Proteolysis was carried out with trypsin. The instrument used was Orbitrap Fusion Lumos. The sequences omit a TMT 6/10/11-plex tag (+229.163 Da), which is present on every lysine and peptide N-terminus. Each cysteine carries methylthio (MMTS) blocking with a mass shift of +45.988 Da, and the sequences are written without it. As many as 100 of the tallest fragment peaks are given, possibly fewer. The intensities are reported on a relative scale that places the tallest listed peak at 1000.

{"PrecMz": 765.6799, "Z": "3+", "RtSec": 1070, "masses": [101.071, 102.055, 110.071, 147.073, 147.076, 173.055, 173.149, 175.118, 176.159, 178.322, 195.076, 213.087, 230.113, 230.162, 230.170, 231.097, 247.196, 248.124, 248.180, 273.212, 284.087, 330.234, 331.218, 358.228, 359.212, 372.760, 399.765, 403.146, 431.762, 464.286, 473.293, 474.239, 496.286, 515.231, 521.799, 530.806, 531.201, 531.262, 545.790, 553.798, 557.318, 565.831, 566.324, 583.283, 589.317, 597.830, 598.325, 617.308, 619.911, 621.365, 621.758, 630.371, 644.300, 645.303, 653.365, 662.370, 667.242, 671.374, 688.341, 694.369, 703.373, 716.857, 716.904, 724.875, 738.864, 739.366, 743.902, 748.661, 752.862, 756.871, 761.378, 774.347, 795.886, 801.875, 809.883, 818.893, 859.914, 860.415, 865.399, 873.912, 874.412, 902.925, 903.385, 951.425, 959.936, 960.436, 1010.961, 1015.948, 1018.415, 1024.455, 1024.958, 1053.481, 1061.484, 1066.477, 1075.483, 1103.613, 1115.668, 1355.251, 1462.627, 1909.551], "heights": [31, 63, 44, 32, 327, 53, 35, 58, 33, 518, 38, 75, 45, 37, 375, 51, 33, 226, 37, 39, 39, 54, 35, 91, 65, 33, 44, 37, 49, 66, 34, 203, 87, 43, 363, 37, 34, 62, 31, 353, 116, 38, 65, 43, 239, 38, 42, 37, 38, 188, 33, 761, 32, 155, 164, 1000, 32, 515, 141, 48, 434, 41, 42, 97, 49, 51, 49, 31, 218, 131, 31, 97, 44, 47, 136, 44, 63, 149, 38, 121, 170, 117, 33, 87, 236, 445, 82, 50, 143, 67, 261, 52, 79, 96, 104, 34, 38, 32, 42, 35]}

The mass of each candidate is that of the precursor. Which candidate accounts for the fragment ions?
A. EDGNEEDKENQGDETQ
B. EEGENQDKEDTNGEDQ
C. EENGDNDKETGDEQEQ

Answer: A

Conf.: 0.99
Assigned peaks:
mz,ion
147.076,y1
248.124,y2
359.212,b1
474.239,b2
531.262,b3
645.303,b4
774.347,b5
903.385,b6
1018.415,b7
688.341,b8 2+
752.862,b9 2+
809.883,b10 2+
873.912,b11 2+
959.936,b13 2+
1024.455,b14 2+
230.113,y2-H2O
231.097,y2-NH3
531.201,y5-H2O
865.399,b11-NH3 2+
951.425,b13-NH3 2+
1015.948,b14-NH3 2+
1066.477,b15-NH3 2+
331.218,a1
617.308,a4
403.146,internal GDET
101.071,immonium Q
102.055,immonium E
230.170,intact tag
874.412,b11 2+ isotope
960.436,b13 2+ isotope